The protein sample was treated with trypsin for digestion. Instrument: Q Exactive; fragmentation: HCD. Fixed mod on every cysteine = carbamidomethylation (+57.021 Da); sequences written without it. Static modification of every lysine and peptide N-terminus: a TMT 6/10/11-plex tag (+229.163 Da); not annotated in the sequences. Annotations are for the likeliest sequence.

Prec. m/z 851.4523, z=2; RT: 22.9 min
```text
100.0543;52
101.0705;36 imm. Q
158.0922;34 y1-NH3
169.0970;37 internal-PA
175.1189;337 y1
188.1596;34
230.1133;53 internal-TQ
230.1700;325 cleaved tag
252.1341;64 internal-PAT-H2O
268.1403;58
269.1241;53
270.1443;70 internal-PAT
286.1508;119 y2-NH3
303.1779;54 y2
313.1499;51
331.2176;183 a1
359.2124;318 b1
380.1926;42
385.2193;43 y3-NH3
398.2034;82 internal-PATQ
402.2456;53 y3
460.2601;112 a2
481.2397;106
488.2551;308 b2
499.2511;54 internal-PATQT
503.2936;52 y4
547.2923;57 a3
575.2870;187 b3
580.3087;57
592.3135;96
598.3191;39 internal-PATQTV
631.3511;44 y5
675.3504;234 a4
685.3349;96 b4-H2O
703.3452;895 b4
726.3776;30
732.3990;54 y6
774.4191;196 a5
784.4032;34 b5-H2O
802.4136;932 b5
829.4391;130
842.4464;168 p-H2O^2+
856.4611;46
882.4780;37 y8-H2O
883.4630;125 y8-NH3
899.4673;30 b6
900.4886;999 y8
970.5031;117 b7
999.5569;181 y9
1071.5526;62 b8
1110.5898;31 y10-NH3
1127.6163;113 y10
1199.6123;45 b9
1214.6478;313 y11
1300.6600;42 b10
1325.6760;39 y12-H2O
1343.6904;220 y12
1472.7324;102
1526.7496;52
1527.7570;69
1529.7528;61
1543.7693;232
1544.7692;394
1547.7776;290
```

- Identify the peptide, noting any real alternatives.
  EESQVPATQTVQR
Confidence: 0.99